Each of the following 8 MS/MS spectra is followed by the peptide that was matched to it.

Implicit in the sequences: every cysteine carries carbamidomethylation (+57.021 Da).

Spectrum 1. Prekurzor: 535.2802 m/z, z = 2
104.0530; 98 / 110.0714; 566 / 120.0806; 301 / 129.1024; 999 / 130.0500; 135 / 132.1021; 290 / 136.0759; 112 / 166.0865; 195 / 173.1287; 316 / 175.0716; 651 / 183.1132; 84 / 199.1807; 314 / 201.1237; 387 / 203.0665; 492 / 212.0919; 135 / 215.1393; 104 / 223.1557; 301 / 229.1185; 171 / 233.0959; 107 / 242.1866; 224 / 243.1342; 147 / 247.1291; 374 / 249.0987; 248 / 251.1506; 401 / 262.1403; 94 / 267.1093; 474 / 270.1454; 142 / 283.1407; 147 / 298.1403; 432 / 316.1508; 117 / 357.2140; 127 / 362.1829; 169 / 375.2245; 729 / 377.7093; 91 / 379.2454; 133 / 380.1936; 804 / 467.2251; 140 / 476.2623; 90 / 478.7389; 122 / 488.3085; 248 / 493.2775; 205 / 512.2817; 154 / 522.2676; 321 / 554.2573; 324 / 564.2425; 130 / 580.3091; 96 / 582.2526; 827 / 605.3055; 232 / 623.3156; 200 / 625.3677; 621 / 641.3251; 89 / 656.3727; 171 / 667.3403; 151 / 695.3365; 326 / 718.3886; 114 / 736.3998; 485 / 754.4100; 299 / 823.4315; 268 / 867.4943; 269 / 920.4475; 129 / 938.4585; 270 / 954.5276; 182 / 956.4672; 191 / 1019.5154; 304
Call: DSLEHIKDL (prob. 0.99)
Elemental formula: C46H76N12O17 | Mass error: +0.7 ppm | Intensity explained: 72% | From protein: WD_REPEATS_REGION domain-containing protein (CELE_T02H6.1, A9D0C6)
Peaks accounted for:
110.0714,immonium H
132.1021,y1
173.1287,internal SL-CO
175.0716,a2
183.1132,internal SL-H2O
201.1237,internal SL
203.0665,b2
215.1393,internal LE-CO
223.1557,internal HI-CO
229.1185,y2-H2O
242.1866,internal IK
243.1342,internal LE
247.1291,y2
249.0987,internal EH-H2O
251.1506,internal HI
267.1093,internal EH
298.1403,b3-H2O
316.1508,b3
357.2140,y3-H2O
362.1829,internal LEH-H2O
375.2245,y3
377.7093,y6(2+)
379.2454,internal HIK
380.1936,internal LEH
467.2251,internal SLEH
488.3085,y4
493.2775,internal LEHI
554.2573,a5
564.2425,b5-H2O
582.2526,b5
625.3677,y5
667.3403,a6
695.3365,b6
736.3998,y6-H2O
754.4100,y6
823.4315,b7
867.4943,y7
920.4475,b8-H2O
938.4585,b8
954.5276,y8

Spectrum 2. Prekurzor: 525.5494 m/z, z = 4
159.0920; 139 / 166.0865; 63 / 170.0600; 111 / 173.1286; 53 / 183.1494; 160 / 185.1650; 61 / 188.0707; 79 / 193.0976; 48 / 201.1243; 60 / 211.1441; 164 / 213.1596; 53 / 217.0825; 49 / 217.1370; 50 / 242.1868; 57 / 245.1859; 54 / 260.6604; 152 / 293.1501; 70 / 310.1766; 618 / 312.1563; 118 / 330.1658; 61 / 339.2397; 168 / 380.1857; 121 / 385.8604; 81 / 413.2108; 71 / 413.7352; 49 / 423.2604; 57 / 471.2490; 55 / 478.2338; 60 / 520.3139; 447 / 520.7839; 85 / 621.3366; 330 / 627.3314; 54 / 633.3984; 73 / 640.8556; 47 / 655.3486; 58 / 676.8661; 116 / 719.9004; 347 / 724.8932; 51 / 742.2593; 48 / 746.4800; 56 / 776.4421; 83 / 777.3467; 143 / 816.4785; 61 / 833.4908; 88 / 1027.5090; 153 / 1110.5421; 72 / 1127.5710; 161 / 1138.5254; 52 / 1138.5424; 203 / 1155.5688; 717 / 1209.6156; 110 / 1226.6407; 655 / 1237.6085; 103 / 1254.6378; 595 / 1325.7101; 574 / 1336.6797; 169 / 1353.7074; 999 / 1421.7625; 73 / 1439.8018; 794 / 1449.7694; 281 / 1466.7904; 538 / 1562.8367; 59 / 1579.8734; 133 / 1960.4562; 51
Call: WVDREARNQVVILPIKY (prob. 0.99)
Elemental formula: C97H155N27O25 | Mass error: -0.1 ppm | Intensity explained: 68% | From protein: WD_REPEATS_REGION domain-containing protein (CELE_T02H6.1, A9D0C6)
Peaks accounted for:
159.0920,immonium W
183.1494,internal LP-CO
185.1650,internal VI-CO
211.1441,internal LP
213.1596,internal VI
242.1868,internal IK
260.6604,y4(2+)
293.1501,y2-NH3
310.1766,y2
339.2397,internal PIK
385.8604,b9(3+)
423.2604,y3
520.3139,y4
633.3984,y5
724.8932,b12-H2O(2+)
746.4800,y6
1027.5090,b8
1127.5710,a9
1138.5424,b9-NH3
1155.5688,b9
1226.6407,a10
1237.6085,b10-NH3
1254.6378,b10
1325.7101,a11
1336.6797,b11-NH3
1353.7074,b11
1449.7694,b12-NH3
1466.7904,b12
1562.8367,b13-NH3
1579.8734,b13

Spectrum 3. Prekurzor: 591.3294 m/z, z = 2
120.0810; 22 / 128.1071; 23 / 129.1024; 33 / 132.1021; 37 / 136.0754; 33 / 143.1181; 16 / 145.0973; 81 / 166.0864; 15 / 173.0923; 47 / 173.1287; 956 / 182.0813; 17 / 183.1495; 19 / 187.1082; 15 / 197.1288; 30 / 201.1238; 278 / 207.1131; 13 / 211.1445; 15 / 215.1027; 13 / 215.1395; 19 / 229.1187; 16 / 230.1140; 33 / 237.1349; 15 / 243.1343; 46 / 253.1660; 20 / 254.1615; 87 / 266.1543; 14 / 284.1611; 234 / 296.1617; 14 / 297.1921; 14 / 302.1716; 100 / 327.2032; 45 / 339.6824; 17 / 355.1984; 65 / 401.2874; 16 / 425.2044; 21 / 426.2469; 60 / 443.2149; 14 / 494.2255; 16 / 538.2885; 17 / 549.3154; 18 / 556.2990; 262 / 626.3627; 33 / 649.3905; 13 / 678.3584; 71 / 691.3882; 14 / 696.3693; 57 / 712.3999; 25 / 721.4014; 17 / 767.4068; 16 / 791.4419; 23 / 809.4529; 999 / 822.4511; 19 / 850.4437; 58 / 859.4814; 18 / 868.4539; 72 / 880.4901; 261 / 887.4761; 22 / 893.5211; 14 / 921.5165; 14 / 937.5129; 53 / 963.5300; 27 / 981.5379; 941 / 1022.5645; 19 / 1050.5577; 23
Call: SITAPRPPTEL (prob. 0.99)
Elemental formula: C52H88N14O17 | Mass error: -0.8 ppm | Intensity explained: 86% | From protein: Probable isocitrate dehydrogenase [NAD] subunit beta, mitochondrial (idhb-1, Q93353)
Peaks accounted for:
132.1021,y1
145.0973,internal TA-CO
173.0923,internal TA
173.1287,a2
197.1288,internal IT-H2O
201.1238,b2
215.1395,internal IT
243.1343,y2-H2O
254.1615,internal PR
284.1611,b3-H2O
296.1617,internal PPT
302.1716,b3
355.1984,b4-H2O
425.2044,internal PPTE
426.2469,internal TAPR
538.2885,y5-H2O
549.3154,internal PRPPT
556.2990,y5
626.3627,b6
678.3584,internal PRPPTE
712.3999,y6
791.4419,y7-H2O
809.4529,y7
880.4901,y8
893.5211,a9
921.5165,b9
963.5300,y9-H2O
981.5379,y9
1022.5645,a10
1050.5577,b10

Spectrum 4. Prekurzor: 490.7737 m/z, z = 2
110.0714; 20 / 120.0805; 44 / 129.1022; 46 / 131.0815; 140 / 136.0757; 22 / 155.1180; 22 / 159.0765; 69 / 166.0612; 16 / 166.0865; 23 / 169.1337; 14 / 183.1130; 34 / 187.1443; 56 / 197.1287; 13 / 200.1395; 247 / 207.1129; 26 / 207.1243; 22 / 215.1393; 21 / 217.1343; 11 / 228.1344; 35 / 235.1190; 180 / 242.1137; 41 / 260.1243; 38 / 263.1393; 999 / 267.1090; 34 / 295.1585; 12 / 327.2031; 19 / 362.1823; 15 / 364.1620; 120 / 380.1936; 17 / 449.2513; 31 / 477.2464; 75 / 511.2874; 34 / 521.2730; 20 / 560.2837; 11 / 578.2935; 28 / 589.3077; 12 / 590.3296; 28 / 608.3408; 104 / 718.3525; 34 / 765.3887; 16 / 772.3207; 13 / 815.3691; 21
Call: SATLPHEIL (prob. 0.99)
Elemental formula: C44H73N11O14 | Mass error: -1.0 ppm | Intensity explained: 19%
Peaks accounted for:
110.0714,immonium H
131.0815,a2
159.0765,b2
242.1137,b3-H2O
260.1243,b3
295.1585,b6-H2O(2+)
511.2874,y4
589.3077,b6-H2O
590.3296,y5-H2O
608.3408,y5
718.3525,b7-H2O

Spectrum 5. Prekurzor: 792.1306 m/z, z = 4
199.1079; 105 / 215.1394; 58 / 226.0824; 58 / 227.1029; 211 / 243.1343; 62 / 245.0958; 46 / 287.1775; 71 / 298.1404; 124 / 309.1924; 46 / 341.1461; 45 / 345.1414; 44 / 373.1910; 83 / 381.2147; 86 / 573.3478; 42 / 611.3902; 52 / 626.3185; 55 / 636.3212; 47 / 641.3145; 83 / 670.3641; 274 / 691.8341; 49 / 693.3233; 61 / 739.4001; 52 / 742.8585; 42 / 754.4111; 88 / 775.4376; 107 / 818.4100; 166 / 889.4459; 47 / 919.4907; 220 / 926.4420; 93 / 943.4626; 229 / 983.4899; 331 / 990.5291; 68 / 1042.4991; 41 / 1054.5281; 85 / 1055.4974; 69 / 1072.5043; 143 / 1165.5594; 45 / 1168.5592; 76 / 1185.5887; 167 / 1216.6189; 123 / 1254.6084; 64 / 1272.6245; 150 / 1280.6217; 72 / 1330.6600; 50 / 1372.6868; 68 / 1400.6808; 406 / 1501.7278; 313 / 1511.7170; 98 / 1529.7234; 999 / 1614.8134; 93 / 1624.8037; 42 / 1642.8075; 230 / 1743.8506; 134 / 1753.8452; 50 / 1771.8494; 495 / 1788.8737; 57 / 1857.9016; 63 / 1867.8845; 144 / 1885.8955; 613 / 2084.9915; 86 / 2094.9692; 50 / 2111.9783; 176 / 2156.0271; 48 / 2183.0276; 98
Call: ERLRDGTDEISQELENPEAPM(+15.99)KTESKF (prob. 0.99)
Elemental formula: C132H213N37O51S | Mass error: +0.0 ppm | Intensity explained: 84% | From protein: Large ribosomal subunit protein bL28m (mrpl-28, O76606)
Peaks accounted for:
199.1079,internal PE-CO
227.1029,internal PE
243.1343,b6(3+)
245.0958,internal PM(+15.99)
298.1404,internal PEA
341.1461,internal ENP
345.1414,internal SQE
373.1910,internal PM(+15.99)K
381.2147,y3
670.3641,b5
691.8341,b12-H2O(2+)
739.4001,y6
919.4907,y8-CH4SO
926.4420,b8-NH3
943.4626,b8
983.4899,y8
990.5291,y9-CH4SO
1054.5281,y9
1072.5043,b9
1165.5594,y10-H2O
1168.5592,b10-NH3
1185.5887,b10
1216.6189,y11-CH4SO
1254.6084,b11-H2O
1272.6245,b11
1280.6217,y11
1330.6600,y12-CH4SO
1372.6868,a12
1400.6808,b12
1501.7278,a13
1511.7170,b13-H2O
1529.7234,b13
1614.8134,a14
1624.8037,b14-H2O
1642.8075,b14
1743.8506,a15
1753.8452,b15-H2O
1771.8494,b15
1857.9016,a16
1867.8845,b16-H2O
1885.8955,b16
2094.9692,b18-NH3
2111.9783,b18
2183.0276,b19

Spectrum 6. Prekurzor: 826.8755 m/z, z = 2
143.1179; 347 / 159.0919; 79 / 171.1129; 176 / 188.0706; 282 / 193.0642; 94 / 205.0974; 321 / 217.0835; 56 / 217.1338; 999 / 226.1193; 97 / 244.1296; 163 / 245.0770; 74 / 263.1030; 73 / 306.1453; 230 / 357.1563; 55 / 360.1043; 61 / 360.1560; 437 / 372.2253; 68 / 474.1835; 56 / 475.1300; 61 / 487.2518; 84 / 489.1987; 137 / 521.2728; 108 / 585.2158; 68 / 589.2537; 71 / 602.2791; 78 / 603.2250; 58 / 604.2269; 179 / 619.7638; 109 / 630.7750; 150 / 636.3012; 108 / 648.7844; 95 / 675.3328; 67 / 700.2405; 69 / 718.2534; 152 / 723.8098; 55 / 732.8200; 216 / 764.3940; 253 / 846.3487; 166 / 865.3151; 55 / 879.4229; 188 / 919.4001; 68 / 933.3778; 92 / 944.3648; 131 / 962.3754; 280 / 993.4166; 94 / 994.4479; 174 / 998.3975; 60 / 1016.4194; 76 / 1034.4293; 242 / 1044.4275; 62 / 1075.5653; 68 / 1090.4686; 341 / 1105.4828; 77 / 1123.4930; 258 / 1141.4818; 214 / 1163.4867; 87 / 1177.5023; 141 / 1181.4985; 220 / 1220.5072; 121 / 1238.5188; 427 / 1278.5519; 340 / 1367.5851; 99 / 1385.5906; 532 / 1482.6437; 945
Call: AVPFDEDDKDKSTW (prob. 0.99)
Elemental formula: C73H105N17O27 | Mass error: -0.1 ppm | Intensity explained: 55% | From protein: 26S proteasome non-ATPase regulatory subunit 7 (rpn-8, O61792)
Peaks accounted for:
143.1179,a2
159.0919,immonium W
171.1129,b2
205.0974,y1
217.0835,internal DE-CO
244.1296,internal DK
245.0770,internal DE
263.1030,internal FD
306.1453,y2
360.1043,internal DED
360.1560,internal PFD
372.2253,internal KDK
474.1835,internal DDKD
475.1300,internal DEDD
487.2518,internal DKDK
489.1987,internal PFDE
521.2728,y4
604.2269,internal PFDED
619.7638,y10(2+)
636.3012,y5
732.8200,y12-H2O(2+)
764.3940,y6
879.4229,y7
994.4479,y8
1105.4828,y9-H2O
1123.4930,y9
1220.5072,y10-H2O
1238.5188,y10
1367.5851,y11-H2O
1385.5906,y11
1482.6437,y12

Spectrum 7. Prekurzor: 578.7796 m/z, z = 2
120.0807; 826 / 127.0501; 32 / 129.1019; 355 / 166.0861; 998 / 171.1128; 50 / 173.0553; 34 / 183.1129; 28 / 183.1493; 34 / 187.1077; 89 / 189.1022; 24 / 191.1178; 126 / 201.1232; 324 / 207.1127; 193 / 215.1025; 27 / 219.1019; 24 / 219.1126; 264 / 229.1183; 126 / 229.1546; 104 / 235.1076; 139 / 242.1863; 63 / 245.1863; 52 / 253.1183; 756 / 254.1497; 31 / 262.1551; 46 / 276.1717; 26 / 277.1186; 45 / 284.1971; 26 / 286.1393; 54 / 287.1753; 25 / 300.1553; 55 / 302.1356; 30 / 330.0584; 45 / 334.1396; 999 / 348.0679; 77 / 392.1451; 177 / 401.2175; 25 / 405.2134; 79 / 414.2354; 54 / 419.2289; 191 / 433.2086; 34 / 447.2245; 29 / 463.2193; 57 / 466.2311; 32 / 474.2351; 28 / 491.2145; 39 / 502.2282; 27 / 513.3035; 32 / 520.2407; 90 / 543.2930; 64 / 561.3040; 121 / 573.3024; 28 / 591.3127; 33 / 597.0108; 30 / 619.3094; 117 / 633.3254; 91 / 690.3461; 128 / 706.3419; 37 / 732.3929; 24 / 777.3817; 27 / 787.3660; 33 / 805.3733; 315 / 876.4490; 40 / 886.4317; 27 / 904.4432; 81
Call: GDIKFEDVSF (prob. 0.99)
Elemental formula: C53H77N11O18 | Mass error: -0.1 ppm | Intensity explained: 59% | From protein: Mitochondrial potassium channel ATP-binding subunit (haf-6, Q9BL17)
Peaks accounted for:
120.0807,immonium F
166.0861,y1
173.0553,b2
187.1077,internal VS
201.1232,internal DI-CO
215.1025,internal DV
229.1183,internal DI
235.1076,y2-H2O
242.1863,internal IK
253.1183,y2
276.1717,internal KF
277.1186,internal FE
286.1393,b3
302.1356,internal DVS
392.1451,internal FED
405.2134,internal KFE
414.2354,b4
491.2145,internal FEDV
520.2407,internal KFED
543.2930,b5-H2O
561.3040,b5
690.3461,b6
777.3817,a7
787.3660,b7-H2O
805.3733,b7
876.4490,a8
886.4317,b8-H2O
904.4432,b8

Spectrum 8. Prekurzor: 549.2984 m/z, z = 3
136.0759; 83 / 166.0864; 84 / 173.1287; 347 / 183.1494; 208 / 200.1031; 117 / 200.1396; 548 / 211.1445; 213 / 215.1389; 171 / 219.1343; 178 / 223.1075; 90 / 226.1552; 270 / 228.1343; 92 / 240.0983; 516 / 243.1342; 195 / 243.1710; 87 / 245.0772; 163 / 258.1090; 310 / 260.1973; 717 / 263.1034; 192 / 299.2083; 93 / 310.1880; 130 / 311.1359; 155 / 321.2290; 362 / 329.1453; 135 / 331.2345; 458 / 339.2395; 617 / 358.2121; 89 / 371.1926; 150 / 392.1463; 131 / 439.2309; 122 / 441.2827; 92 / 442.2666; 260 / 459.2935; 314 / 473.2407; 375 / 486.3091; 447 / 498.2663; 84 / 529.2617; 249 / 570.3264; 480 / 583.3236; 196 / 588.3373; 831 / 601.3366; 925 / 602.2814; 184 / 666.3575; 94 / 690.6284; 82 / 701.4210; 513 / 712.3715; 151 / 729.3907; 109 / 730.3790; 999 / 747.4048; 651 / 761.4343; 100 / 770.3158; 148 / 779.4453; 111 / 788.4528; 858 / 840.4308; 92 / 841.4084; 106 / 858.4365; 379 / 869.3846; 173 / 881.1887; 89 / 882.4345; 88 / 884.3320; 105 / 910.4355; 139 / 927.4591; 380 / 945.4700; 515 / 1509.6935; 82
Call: KPIFDEQSLEQAKL (prob. 0.99)
Elemental formula: C74H120N18O24 | Mass error: +0.7 ppm | Intensity explained: 80% | From protein: Mitochondrial-processing peptidase subunit alpha (mppa-1, Q95XN2)
Peaks accounted for:
183.1494,internal PI-CO
200.1031,internal QA
200.1396,internal AK
211.1445,internal PI
215.1389,internal LE-CO
226.1552,b2
240.0983,internal EQ-H2O
243.1342,internal LE
243.1710,y2-NH3
245.0772,internal DE
258.1090,internal EQ
260.1973,y2
263.1034,internal FD
311.1359,internal EQA-H2O
321.2290,b3-H2O
329.1453,internal EQA
331.2345,y3
339.2395,b3
358.2121,internal PIF
371.1926,internal LEQ
392.1463,internal FDE
441.2827,y4-H2O
442.2666,y4-NH3
459.2935,y4
473.2407,b8(2+)
486.3091,b4
570.3264,y5-H2O
583.3236,b5-H2O
588.3373,y5
601.3366,b5
602.2814,internal PIFDE
701.4210,y6
712.3715,b6-H2O
730.3790,b6
788.4528,y7
840.4308,b7-H2O
841.4084,b7-NH3
858.4365,b7
927.4591,b8-H2O
945.4700,b8

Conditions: Sampled organism(s): Caenorhabditis elegans. The peptides result from digestion with chymotrypsin.